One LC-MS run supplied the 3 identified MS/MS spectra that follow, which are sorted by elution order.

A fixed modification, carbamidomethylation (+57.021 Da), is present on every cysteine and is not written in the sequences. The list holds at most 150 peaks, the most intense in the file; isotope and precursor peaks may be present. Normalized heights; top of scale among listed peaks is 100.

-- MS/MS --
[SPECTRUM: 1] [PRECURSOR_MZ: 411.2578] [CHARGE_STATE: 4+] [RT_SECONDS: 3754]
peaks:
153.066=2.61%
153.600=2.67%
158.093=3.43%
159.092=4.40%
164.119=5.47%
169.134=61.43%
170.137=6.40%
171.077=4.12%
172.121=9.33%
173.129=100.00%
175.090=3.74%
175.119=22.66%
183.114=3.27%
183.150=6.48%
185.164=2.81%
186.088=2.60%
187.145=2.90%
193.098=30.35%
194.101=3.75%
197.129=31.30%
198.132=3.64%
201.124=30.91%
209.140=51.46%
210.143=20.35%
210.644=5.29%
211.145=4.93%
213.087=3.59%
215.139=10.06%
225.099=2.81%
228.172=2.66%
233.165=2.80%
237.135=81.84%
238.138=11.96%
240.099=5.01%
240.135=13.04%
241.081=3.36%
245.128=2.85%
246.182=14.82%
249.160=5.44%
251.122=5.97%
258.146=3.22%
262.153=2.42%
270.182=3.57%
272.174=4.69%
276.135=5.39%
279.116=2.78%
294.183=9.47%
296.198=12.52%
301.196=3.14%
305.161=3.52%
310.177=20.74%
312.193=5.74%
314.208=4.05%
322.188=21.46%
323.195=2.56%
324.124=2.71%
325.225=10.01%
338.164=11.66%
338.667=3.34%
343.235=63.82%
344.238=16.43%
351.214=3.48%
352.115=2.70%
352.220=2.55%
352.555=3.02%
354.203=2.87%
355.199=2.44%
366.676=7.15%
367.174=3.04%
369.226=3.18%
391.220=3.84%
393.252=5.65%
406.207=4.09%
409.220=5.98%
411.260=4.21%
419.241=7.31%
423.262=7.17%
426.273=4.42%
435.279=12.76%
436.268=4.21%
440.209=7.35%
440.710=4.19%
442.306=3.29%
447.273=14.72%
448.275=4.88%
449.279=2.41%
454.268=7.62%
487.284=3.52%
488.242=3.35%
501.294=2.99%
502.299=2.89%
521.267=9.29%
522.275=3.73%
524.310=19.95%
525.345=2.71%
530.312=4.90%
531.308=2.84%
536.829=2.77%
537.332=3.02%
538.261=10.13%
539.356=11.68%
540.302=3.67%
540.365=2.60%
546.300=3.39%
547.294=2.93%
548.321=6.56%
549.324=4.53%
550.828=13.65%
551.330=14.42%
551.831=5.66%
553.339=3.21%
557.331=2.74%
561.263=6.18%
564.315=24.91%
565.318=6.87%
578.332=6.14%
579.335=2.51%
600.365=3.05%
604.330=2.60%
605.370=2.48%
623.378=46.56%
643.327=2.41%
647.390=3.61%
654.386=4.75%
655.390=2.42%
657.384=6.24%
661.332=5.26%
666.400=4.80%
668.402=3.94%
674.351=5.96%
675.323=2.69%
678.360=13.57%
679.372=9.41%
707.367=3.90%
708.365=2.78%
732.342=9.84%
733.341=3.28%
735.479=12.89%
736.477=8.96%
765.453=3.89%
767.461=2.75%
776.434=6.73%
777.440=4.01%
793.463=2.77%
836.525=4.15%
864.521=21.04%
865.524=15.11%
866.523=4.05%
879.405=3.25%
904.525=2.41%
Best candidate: HVPITVEKPVPVPVK selected as M+3, probability 99%
Theoretical neutral mass: 1637.9869 Da
Backbone bonds with an ion: 11 of 14
Taxon: Bombyx mori
Assignments: y3++ 172.121, a2 209.140, y2-H2O 228.172, b2 237.135, b2 isotope 238.138, y2 246.182, y5++ 270.182, internal-PVP 294.183, internal-VPV 296.198, internal-PIT 312.193, internal-ITV 314.208, y3-H2O 325.225, y3 343.235, y3 isotope 344.238, internal-EKP 355.199, internal-PVPV 393.252, internal-VPIT 411.260, y4 442.306, b4 447.273, b4 isotope 448.275, b4 2nd isotope 449.279, internal-VEKP 454.268, b9++ 501.294, b5-H2O 530.312, y5 539.356, internal-PITVE 540.302, b5 548.321, b5 isotope 549.324, b10++ 550.828, b10++ isotope 551.330, b10++ 2nd isotope 551.831, b6 647.390, internal-PITVEK 668.402, y7 735.479, y7 isotope 736.477, b7 776.434, b7 isotope 777.440, b8 904.525

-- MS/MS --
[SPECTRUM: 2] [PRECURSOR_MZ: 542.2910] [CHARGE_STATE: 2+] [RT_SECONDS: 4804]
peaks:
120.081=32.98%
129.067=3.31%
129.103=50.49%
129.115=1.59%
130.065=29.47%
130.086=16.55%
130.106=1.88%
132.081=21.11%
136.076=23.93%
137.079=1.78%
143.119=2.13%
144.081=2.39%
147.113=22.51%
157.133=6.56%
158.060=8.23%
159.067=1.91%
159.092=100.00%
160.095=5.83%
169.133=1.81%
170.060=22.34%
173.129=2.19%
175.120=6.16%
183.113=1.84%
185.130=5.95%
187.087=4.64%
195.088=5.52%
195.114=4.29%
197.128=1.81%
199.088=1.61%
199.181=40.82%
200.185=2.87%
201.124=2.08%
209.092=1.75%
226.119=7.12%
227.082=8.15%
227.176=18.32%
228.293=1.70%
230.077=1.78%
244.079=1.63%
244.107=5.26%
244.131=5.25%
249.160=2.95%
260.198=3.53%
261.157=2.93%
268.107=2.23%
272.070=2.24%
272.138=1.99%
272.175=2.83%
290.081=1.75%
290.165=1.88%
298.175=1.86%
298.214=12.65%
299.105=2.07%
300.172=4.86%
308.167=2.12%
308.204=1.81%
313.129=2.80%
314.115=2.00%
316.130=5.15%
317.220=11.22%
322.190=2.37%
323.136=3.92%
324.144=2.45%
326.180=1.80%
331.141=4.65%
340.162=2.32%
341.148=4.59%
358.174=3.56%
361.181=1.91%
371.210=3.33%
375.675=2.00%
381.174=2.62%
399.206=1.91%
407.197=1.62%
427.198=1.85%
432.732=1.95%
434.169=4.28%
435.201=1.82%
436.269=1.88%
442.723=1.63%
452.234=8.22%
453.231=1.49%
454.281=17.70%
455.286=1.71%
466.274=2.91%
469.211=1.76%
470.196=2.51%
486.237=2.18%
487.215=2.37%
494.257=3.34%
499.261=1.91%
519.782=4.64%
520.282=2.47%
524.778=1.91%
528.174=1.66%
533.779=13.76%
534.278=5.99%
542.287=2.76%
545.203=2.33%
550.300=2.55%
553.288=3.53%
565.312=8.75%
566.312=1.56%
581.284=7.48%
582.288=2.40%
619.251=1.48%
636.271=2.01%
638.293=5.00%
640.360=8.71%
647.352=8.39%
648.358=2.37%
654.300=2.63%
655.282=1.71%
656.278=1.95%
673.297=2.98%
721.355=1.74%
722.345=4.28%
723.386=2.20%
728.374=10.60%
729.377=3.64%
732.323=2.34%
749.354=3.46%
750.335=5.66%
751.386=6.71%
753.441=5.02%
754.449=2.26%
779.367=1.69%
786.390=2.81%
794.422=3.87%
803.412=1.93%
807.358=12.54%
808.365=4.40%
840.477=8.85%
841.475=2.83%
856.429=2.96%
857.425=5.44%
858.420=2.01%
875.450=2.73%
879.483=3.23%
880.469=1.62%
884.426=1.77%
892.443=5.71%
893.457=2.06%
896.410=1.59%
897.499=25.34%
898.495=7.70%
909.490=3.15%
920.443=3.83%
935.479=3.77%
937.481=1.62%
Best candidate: WGSLWHGIK, probability 99%
Theoretical neutral mass: 1082.5661 Da
Backbone bonds with an ion: 8 of 8
Peptide ends: one end was not made by the enzyme
Assignments: y1-H2O 129.103, y1-NH3 130.086, y1 147.113, imm(W) 159.092, imm(W) isotope 160.095, b2 244.107, y2 260.198, b3-H2O 313.129, y3 317.220, b3 331.141, y4-H2O 436.269, y4 454.281, y4 isotope 455.286, internal-LWHG 494.257, precursor-NH3++ 533.779, precursor-NH3++ isotope 534.278, y5 640.360, b6-H2O 749.354, y6 753.441, y6 isotope 754.449, y7 840.477, y7 isotope 841.475, y8-H2O 879.483, y8-NH3 880.469, y8 897.499, y8 isotope 898.495, b8 937.481

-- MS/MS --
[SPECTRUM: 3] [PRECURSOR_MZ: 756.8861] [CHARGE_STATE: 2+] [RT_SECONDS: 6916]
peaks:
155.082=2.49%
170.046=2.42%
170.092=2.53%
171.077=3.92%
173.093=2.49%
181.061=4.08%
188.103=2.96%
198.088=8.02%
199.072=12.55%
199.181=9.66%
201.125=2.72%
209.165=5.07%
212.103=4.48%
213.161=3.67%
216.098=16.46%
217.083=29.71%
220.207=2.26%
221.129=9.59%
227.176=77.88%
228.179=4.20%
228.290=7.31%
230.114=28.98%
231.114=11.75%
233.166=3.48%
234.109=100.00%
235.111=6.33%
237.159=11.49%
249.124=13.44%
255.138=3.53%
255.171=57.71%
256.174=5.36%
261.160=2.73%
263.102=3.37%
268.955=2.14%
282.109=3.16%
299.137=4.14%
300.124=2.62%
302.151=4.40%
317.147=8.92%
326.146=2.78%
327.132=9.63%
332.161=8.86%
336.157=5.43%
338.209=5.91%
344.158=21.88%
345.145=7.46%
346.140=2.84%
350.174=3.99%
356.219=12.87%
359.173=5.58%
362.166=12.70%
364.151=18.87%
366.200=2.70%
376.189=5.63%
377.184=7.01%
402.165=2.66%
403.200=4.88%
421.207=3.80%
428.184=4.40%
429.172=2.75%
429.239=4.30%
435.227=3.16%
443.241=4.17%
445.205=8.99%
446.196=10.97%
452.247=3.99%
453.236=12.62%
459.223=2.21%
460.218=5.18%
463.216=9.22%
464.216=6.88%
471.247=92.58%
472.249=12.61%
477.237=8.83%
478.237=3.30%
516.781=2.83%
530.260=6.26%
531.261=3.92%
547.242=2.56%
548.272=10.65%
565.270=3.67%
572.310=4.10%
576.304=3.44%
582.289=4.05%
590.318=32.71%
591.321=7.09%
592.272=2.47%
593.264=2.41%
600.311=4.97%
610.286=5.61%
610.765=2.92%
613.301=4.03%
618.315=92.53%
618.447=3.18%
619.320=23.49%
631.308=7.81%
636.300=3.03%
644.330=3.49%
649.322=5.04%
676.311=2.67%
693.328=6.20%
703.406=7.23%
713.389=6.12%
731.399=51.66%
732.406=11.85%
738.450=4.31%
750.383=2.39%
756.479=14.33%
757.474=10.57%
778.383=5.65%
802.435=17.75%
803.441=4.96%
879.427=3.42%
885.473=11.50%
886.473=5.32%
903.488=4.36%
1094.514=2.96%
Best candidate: (ac)-IVTDFLATFTQSQ, probability 90%
Theoretical neutral mass: 1511.7508 Da
Backbone bonds with an ion: 10 of 12
Taxon: Bombyx mori
Assignments: internal-AT-H2O 155.082, internal-AT 173.093, internal-VT 201.125, internal-TQ-H2O 212.103, y2-H2O 216.098, y2-NH3 217.083, internal-TF-CO 221.129, a2 227.176, a2 isotope 228.179, internal-TQ 230.114, internal-TF-H2O 231.114, internal-FL-CO 233.166, y2 234.109, y2 isotope 235.111, b2-H2O 237.159, internal-TF 249.124, b2 255.171, b2 isotope 256.174, internal-FL 261.160, internal-DF 263.102, internal-TQS-H2O 299.137, internal-TQS 317.147, internal-TFT-H2O 332.161, b3-H2O 338.209, y3-H2O 344.158, y3-NH3 345.145, internal-TDF-H2O 346.140, internal-TFT 350.174, b3 356.219, internal-FTQ-H2O 359.173, y3 362.166, internal-TDF 364.151, internal-DFL 376.189, internal-FTQ 377.184, internal-ATFT 421.207, y4-H2O 445.205, b4-H2O 453.236, y4 463.216, internal-FTQS 464.216, b4 471.247, b4 isotope 472.249, internal-TDFL 477.237, internal-TDFL isotope 478.237, a5 590.318, a5 isotope 591.321, y5-H2O 592.272, y5-NH3 593.264, y5 610.286, b5 618.315, b5 isotope 619.320, y6-H2O 693.328, a6 703.406, b6-H2O 713.389, b6 731.399, b6 isotope 732.406, b7 802.435, b7 isotope 803.441, b8-H2O 885.473, b8-H2O isotope 886.473, b8 903.488

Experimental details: The sample is from Bombyx mori. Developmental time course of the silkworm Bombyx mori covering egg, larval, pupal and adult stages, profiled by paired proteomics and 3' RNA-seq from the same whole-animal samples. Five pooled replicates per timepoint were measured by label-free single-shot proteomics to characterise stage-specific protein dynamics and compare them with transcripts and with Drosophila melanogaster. The sample: material: whole animal; time: pupa, day 3 post-pupation; stage: pupa. Digest: trypsin. Acquisition: HCD on Orbitrap Exploris 480.